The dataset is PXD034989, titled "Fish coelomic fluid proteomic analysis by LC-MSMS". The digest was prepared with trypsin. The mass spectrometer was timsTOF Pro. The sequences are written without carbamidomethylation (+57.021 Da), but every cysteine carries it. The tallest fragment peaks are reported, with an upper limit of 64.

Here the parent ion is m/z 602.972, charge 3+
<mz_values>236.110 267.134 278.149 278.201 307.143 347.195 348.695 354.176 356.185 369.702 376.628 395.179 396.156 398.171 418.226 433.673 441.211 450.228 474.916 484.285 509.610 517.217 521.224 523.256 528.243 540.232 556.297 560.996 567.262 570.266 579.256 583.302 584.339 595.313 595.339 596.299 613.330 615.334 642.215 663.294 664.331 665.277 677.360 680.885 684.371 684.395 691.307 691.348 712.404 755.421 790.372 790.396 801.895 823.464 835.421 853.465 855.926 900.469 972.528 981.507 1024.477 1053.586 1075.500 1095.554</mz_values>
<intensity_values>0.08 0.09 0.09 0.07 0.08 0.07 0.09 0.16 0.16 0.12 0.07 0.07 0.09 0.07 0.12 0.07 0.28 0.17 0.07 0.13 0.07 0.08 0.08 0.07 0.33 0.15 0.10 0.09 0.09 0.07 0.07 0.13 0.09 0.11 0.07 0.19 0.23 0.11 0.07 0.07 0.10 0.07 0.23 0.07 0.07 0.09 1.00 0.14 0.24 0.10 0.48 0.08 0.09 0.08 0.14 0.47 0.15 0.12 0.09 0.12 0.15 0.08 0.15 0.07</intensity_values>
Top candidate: EKNLQVASFVYSYMK
Est. probability: 99%
PTMs: none
Share of listed intensity explained: 40%
Backbone bonds with an ion: 8 of 14
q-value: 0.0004
Precursor neutral mass: 1805.894 Da
Interpreted peaks: 278.149 (y(2)); 441.211 (y(3)); 528.243 (y(4)); 691.307 (y(5)); 790.372 (y(6)); 1024.477 (y(8)); 613.330 (b(5)); 712.404 (b(6)); 354.176 (b(3)-18); 595.313 (b(5)-18); 596.299 (b(5)-17); 684.395 (a(6)); 484.285 (KNLQ internal)